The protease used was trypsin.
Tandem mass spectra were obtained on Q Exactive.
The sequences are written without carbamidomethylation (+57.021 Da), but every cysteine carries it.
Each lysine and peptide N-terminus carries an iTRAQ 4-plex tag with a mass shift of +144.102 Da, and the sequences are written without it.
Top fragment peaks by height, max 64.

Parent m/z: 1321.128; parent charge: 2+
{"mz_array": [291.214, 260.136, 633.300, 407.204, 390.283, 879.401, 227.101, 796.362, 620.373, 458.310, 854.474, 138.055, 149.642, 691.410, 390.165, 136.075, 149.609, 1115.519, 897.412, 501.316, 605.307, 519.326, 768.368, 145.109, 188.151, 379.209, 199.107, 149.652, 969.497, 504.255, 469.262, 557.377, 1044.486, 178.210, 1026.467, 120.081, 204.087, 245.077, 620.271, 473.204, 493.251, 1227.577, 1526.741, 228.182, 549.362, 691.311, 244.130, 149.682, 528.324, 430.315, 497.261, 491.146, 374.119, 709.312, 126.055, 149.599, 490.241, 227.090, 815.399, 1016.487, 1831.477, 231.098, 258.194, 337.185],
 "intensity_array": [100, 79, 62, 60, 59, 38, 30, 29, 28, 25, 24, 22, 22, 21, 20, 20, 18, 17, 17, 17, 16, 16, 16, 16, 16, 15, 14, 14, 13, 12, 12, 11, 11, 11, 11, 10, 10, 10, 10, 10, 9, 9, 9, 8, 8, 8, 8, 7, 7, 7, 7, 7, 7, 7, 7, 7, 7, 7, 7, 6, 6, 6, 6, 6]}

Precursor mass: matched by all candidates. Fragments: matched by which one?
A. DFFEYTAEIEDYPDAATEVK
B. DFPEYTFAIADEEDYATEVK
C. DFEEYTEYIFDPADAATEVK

Option: B; peptide: DFPEYTFAIADEEDYATEVK. Matched b and y ion counts: 8 for A, 17 for B and 7 for C.

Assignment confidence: 0.99
Identified fragments:
mz,ion
291.214,y1
260.136,b1
633.300,b4
407.204,b2
390.283,y2
879.401,b6-H2O
227.101,PE internal
796.362,b5
620.373,y4
854.474,y6
691.410,y5
390.165,PEY internal
136.075,imm(Y)
1115.519,b8
897.412,b6
501.316,y3-H2O
605.307,a4
519.326,y3
768.368,a5
145.109,intact tag
379.209,a2
199.107,PE-CO internal
969.497,y7
504.255,b3
1044.486,b7
1026.467,b7-H2O
120.081,imm(F)
245.077,DE internal
1227.577,y9
1526.741,y12
374.119,DEE internal
1016.487,a7
231.098,TE internal